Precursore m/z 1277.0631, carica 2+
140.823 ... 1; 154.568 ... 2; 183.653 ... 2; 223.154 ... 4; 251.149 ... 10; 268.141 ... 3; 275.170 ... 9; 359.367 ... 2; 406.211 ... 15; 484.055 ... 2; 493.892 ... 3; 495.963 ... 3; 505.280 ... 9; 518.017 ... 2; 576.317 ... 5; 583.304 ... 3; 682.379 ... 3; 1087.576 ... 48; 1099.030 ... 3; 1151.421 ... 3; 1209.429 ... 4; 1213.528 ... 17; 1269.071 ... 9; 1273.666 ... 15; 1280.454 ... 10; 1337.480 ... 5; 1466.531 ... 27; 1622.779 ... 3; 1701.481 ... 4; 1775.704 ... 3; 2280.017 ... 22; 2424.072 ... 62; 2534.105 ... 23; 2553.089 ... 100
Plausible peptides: {"HLC[+305.0682]GDTNYAWPTAEIAVMGAK": 0.35, "something else": 0.65}
Identified fragments:
223.15  a2+
251.15  b2+
275.17  y3+
406.21  y4+
505.28  y5+
576.32  y6+
583.30  internal-PTAEIA
1087.58  y11+
1209.43  b8+
1273.67  y12+
1280.45  b9+
1466.53  b10+

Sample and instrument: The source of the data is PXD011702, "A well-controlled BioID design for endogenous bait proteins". In terms of species, the sample is from Homo sapiens. The sample: strain: HCT116; material: cells; treatment: doxorubicin and biotin; dose: doxorubicin 1 µM; biotin 50 µM; time: 24 h; medium: McCoy's 5A with dialyzed FBS; extract: streptavidin enrichment of biotinylated proteins. Protein digestion was performed with trypsin. Acquired on Q Exactive. Charge deconvolution was applied to those fragments whose charge was readable.